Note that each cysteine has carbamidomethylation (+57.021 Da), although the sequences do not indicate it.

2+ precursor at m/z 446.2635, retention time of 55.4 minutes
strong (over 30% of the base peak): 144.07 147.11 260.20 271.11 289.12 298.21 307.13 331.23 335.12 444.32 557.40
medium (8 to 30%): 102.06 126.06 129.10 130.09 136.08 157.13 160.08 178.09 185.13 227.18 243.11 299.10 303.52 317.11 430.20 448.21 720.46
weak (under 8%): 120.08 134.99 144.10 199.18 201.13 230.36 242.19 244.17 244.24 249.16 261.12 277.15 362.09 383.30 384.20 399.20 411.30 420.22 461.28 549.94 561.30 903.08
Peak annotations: 102.06 imm(E); 129.10 y1-H2O; 130.09 y1-NH3; 136.08 imm(Y); 144.07 a1; 147.11 y1; 157.13 int IA-CO; 185.13 int IA; 199.18 int II-CO; 227.18 int II; 242.19 y2-H2O; 249.16 int YI-CO; 260.20 y2; 277.15 int YI; 298.21 int IIA; 307.13 a2; 317.11 b2-H2O; 331.23 y3; 335.12 b2; 411.30 int IIAI; 420.22 a3; 430.20 b3-H2O; 444.32 y4; 448.21 b3; 461.28 int YIIA; 557.40 y5; 561.30 b4; 720.46 y6
Assignment: [Acetyl]-EYIIAIK
ID confidence: fairly high, 85%
Alternatives: anything else, very low, 15%
Chemical formula: C43H70N8O12 | Monoisotopic mass: 890.5113 Da | Precursor error: +1.3 ppm | Intensity explained: 71% | Bond coverage: 6 of 6 | Order not fixed by the main ion series: none

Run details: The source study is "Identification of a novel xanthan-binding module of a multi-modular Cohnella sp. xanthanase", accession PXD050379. The biological source of the sample is Cohnella sp. The sample: strain: 56 VKM B-36720; genome: JAZDQE000000000; material: culture supernatant (secretome); extract: in-gel tryptic digest. Digestion of the proteins employed trypsin. Instrument: Q Exactive HF (fragmentation by HCD).